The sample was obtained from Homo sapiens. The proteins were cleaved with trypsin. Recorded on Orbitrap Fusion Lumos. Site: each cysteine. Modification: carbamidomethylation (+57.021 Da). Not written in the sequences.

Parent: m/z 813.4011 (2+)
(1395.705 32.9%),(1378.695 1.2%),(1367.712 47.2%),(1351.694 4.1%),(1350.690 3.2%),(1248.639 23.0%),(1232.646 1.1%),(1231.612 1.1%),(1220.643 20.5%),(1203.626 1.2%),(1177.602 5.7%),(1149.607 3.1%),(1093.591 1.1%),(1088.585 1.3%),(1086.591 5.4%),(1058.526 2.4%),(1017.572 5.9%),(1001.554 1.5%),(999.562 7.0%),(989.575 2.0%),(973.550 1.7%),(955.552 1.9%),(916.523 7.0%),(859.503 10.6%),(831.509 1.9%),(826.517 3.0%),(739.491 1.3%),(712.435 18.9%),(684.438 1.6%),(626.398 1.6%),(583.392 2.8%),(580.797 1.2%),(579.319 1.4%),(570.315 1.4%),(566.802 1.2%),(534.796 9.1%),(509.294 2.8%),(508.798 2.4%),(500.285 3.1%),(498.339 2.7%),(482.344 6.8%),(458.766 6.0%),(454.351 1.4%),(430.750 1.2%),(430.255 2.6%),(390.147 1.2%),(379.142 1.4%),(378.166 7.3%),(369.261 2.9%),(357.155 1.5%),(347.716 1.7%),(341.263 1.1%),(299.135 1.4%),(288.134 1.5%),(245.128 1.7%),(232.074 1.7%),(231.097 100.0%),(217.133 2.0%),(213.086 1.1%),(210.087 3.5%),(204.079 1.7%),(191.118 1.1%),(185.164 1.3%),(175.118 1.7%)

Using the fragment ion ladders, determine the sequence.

The 2+ precursor at m/z 813.4011 corresponds to a neutral mass of 1624.788 Da.

The b-ion series, read from the N-terminus, with a start of 1.007 (one proton):
b? 369.261: +368.254 = a gap (residues unknown)
b? 482.344: +113.083 = L/I
b? 583.392: +101.048 = T
b? 712.435: +129.043 = E
b? 859.503: +147.068 = F
b? 916.523: +57.020 = G
b? 1017.572: +101.049 = T
b? 1177.602: +160.030 = C(+57.02)
b? 1248.639: +71.037 = A
b? 1395.705: +147.066 = F
Whole peptide (MH+, less water) minus the last b ion: 212.08 = a mass that would fit D + P

So far the sequence reads [368.254 Da]LTEFGTCAF[212.08 Da], with masses in place of the unread parts. L stands for leucine or isoleucine, which have the same mass.

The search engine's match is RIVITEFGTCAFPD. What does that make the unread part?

Gap 368.254 -> RIV (368.254)
Gap 212.08 -> PD (212.080)
Total: 1624.792 Da calculated, 1624.788 Da from the precursor.

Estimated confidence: near certain, 99%
Ion assignments: y2 = 231.10, y3 = 378.17, b3 = 369.26, b4 = 482.34, b5 = 583.39, b6 = 712.44, b7 = 859.50, b7(2+) = 430.26, b8 = 916.52, b8(2+) = 458.77, b9 = 1017.57, b9(2+) = 509.29, b10 = 1177.60, b11 = 1248.64, b12 = 1395.71, y2-18 = 213.09, b9-18 = 999.56, b9-18(2+) = 500.29, b10-17(2+) = 580.80, b11-17 = 1231.61, a3 = 341.26, a4 = 454.35, a6 = 684.44, a7 = 831.51, a9 = 989.58, a10 = 1149.61, a11 = 1220.64, a12 = 1367.71, int CA-28 = 204.08, int FP-28 = 217.13, int CA = 232.07, int FP = 245.13, int CAF = 379.14, int GTCA = 390.15